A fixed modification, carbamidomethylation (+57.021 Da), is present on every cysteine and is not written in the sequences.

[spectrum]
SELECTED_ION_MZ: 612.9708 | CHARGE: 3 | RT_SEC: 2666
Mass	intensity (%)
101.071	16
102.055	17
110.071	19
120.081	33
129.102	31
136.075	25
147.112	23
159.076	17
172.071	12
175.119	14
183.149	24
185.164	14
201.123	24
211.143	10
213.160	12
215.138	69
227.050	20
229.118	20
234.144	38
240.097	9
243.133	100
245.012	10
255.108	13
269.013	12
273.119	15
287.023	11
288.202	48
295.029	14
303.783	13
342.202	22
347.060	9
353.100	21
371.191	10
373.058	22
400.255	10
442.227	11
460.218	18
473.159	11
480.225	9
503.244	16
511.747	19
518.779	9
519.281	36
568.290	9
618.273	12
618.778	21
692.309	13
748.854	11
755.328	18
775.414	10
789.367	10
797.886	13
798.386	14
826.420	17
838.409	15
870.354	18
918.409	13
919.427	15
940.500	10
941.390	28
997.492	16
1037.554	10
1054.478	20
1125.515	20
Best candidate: IEVLEQALADHDGPDSK
Probability correct: 0.99
PTMs: none
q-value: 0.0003
Observed mass: 1835.891 Da
Order not fixed by the main ion series: I1-E2, L4-Q6, G13-D15
Annotated peaks:
* 243.133 = b(2)
* 215.138 = a(2)
* 234.144 = y(2)
* 129.102 = y(1)-H2O
* 941.390 = y(9)
* 147.112 = y(1)
* 342.202 = b(3)
* 618.778 = y(12)-NH3(2+)
* 1125.515 = y(11)
* 1054.478 = y(10)
* 110.071 = imm(H)
* 870.354 = y(8)
* 755.328 = y(7)
* 102.055 = imm(E)
* 503.244 = y(5)
* 101.071 = imm(Q)
* 798.386 = y(15)(2+) iso1
* 797.886 = y(15)(2+)
* 618.273 = y(6)
* 442.227 = int LEQA
* 371.191 = int LEQ
* 789.367 = y(15)-NH3(2+)

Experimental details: Organism: Actinia fragacea. Conditions of this sample: extract: SDT buffer protein extract, trypsin digest. Digestion enzyme: trypsin. Fragmentation by HCD; spectra measured on Q Exactive HF.